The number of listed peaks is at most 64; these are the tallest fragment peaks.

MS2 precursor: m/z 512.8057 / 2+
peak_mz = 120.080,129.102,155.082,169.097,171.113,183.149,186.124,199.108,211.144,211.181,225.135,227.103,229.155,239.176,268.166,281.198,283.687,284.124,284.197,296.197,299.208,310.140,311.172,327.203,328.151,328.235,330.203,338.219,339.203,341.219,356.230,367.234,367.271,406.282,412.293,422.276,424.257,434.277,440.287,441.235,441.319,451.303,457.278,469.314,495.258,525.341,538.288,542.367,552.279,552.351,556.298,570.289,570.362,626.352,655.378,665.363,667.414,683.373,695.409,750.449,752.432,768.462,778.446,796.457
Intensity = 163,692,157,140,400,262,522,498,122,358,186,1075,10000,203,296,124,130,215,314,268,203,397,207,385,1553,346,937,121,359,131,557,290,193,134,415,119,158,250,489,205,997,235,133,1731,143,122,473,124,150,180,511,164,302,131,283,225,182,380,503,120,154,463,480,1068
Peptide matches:
1) GKGLLPETPL (99%)
Share of listed intensity explained: 77%; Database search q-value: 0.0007; Source protein: Large ribosomal subunit protein uL15 (rpl-27a, Q9BKU5); Protein positions: 110-119; Neutral mass: 1023.597 Da; Order not fixed by the main ion series: G1-K2, G3-L4, P9-L10
Ions assigned: 169.097 b2-NH3 | 171.113 internal GL | 186.124 b2 | 199.108 internal TP | 211.144 y2-H2O | 225.135 b3-H2O | 227.103 internal PE | 229.155 y2 | 283.687 b6++ | 284.197 internal GLL | 299.208 internal KGL | 310.140 internal PET-H2O | 328.151 internal PET | 328.235 a4 | 330.203 y3 | 338.219 b4-H2O | 339.203 b4-NH3 | 356.230 b4 | 412.293 internal KGLL | 441.235 y4-H2O | 441.319 a5 | 451.303 b5-H2O | 469.314 b5 | 538.288 y5-H2O | 556.298 y5 | 667.414 a7 | 695.409 b7 | 768.462 a8 | 778.446 b8-H2O | 796.457 b8

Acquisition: The specimen is from Caenorhabditis elegans. Recorded for this sample: strain: syp-4::ha(ie29); gfp::cosa-1(meIs8); genotype: HA-tagged SYP-4, GFP-tagged COSA-1; material: meiotic nuclei from germline; time: young adult (48 hours after L1); medium: peptone-enriched nematode growth medium with E. coli OP50; treatment: bait: anti-HA antibody (SYP-4::HA); extract: anti-HA immunoprecipitation, in-gel digestion. Digested with chymotrypsin.